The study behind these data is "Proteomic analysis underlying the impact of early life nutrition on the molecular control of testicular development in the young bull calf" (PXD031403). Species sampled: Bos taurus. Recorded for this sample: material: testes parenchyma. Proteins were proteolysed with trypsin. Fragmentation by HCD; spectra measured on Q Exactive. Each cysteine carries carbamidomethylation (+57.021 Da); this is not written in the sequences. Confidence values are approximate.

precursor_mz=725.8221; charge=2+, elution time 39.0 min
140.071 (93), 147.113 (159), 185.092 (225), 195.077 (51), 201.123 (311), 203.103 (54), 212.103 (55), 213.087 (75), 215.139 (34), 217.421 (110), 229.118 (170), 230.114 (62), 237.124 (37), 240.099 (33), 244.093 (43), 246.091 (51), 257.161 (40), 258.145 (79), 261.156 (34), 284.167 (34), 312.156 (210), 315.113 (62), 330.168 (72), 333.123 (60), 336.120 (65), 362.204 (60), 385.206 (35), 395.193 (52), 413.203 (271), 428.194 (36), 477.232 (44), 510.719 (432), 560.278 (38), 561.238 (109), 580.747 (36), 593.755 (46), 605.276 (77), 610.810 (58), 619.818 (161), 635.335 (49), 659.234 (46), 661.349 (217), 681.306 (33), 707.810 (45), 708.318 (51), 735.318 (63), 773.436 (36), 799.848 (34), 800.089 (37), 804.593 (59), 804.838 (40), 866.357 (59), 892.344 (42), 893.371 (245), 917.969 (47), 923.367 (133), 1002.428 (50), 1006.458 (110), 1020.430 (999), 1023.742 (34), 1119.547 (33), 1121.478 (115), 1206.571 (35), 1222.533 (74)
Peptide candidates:
* DLTTPGMEEDTGGK (confidence 0.99)
Chemical formula: C58H95N15O26S
Theoretical neutral mass: 1449.6293 Da
Bonds covered: 9 of 13
Protein: Microtubule associated protein 1B (MAP1B, A0A3Q1MTY6)
Stretches of unproven order: D1-L2, P5-G6
Assignments: 147.11 (y1), 185.09 (internal TT-H2O), 201.12 (a2), 203.10 (internal TT), 215.14 (internal LT), 229.12 (b2), 261.16 (y3), 312.16 (b3-H2O), 330.17 (b3), 362.20 (y4), 413.20 (b4-H2O), 477.23 (y5), 510.72 (y10²⁺), 561.24 (y11²⁺), 659.23 (internal PGMEED), 735.32 (y7), 866.36 (y8), 1002.43 (y10-H2O), 1020.43 (y10), 1121.48 (y11), 1222.53 (y12)
Likely interfering peptide: MNSLLGCAPHQHS (2+), giving 246.09 (b2), 333.12 (b3), 605.28 (y5), 893.37 (y8), 1006.46 (y9), 1206.57 (y11)